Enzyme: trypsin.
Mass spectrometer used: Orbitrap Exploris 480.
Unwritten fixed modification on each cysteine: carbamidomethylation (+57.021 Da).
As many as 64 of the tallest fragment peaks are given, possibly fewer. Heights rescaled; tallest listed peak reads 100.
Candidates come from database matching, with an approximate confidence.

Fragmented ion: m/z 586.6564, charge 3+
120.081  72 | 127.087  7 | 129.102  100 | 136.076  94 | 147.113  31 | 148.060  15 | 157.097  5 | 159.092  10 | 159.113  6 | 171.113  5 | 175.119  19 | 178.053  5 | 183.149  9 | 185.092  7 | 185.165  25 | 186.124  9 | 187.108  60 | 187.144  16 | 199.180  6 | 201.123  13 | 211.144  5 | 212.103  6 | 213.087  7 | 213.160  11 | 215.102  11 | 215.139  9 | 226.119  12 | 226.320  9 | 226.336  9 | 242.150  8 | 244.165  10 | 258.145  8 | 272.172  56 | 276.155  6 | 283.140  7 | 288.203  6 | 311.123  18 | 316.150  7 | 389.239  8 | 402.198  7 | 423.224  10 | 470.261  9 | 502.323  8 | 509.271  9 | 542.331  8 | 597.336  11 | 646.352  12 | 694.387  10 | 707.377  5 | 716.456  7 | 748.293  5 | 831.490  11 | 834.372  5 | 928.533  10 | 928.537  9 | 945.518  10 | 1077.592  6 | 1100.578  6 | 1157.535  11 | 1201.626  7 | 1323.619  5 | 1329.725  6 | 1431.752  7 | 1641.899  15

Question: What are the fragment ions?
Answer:
- y1, 147.113
- y2, 276.155
- y3, 389.239
- y4, 502.323
- y6, 716.456
- y7, 831.490
- y8, 928.537
- y11, 1201.626
- y12, 1329.725
- b2, 215.102
- b3, 316.150
- y1-H2O, 129.102
- y2-H2O, 258.145
- a2, 187.108

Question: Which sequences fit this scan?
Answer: {"DVTIKSDAPDTLLLEK": 0.99}

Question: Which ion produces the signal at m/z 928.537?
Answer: The peak at m/z 928.537 comes from y8, that is, the last 8 residues (PDTLLLEK), charge 1+.

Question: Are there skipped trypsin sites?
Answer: The number of missed sites is 1: after K5.

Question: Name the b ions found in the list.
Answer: b2 and b3.